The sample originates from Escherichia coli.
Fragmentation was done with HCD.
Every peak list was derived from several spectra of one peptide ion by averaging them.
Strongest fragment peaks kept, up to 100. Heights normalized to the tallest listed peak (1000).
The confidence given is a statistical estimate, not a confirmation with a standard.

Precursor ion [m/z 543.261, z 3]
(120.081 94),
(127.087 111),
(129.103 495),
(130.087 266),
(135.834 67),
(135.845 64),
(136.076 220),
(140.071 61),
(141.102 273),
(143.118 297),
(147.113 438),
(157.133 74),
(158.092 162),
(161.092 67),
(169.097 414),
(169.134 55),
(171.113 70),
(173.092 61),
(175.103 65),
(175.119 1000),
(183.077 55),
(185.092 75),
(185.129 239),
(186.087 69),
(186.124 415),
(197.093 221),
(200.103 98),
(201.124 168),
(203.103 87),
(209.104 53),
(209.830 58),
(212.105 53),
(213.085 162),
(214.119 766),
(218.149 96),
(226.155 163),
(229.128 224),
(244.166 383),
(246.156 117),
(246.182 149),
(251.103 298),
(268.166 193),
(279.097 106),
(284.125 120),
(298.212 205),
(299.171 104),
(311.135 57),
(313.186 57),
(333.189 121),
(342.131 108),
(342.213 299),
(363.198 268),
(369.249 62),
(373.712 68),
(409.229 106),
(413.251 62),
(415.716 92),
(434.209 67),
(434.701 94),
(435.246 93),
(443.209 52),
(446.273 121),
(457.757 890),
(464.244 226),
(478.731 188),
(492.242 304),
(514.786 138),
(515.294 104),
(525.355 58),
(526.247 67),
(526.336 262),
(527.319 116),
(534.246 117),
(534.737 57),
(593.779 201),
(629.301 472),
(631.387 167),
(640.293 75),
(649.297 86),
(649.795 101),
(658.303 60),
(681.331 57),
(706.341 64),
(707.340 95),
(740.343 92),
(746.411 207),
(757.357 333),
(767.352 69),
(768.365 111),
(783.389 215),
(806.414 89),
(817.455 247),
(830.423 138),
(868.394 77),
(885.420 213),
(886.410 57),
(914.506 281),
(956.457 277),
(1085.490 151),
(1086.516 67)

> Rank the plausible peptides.
1) VNVETEAQQHESTR - 0.99

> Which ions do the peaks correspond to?
* 158.092 = y1-NH3
* 175.119 = y1
* 186.124 = a2
* 197.093 = b2-NH3
* 214.119 = b2
* 313.186 = b3
* 363.198 = y3
* 434.209 = y7-H2O++
* 434.701 = y7-NH3++
* 443.209 = y7++
* 478.731 = y8++
* 492.242 = y4
* 526.247 = b5-NH3
* 534.246 = y9-H2O++
* 534.737 = y9-NH3++
* 593.779 = y10++
* 629.301 = y5
* 649.297 = y11-H2O++
* 649.795 = y11-H2O++ M+1
* 658.303 = y11++
* 757.357 = y6
* 868.394 = y7-NH3
* 885.420 = y7
* 886.410 = y7 M+1
* 956.457 = y8
* 1085.490 = y9